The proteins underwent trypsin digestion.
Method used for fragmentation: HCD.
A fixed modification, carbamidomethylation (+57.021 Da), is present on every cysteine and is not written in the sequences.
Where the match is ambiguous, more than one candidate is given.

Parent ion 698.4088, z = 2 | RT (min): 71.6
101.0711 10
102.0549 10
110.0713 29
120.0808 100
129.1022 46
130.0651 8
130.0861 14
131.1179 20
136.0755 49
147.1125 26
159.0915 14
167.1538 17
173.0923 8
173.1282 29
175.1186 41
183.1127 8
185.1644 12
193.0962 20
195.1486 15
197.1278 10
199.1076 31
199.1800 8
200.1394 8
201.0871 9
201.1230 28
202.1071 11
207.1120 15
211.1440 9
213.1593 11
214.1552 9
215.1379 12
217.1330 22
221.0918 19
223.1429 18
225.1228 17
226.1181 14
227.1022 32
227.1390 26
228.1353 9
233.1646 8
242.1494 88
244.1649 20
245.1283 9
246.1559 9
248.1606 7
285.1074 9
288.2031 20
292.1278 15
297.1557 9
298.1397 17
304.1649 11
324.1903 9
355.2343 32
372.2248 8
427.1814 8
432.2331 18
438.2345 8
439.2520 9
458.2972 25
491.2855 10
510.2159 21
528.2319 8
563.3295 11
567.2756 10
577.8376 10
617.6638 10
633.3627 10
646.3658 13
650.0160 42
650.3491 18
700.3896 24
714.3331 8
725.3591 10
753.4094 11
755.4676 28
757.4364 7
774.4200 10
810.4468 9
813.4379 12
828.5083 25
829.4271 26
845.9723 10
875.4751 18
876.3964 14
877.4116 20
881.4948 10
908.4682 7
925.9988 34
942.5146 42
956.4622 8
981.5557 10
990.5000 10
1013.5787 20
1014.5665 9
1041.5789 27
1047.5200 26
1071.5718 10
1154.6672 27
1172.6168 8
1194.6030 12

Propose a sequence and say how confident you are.
LQLVLEHFLQR (0.98)

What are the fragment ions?
| m/z | ion |
|---|---|
| 101.0711 | Q immonium |
| 102.0549 | E immonium |
| 110.0713 | H immonium |
| 120.0808 | F immonium |
| 175.1186 | y1 |
| 214.1552 | a2 |
| 225.1228 | b2-NH3 |
| 242.1494 | b2 |
| 355.2343 | b3 |
| 563.3295 | y4 |
| 577.8376 | y9++ |
| 700.3896 | y5 |
| 829.4271 | y6 |
| 942.5146 | y7 |
| 1041.5789 | y8 |
| 1154.6672 | y9 |

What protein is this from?
RUS family member 1 (Rusf1, Q91W34), residues 290 to 300.

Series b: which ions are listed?
b2 and b3.

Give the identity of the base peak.
That peak, m/z 120.0808, is F immonium: the immonium ion of phenylalanine.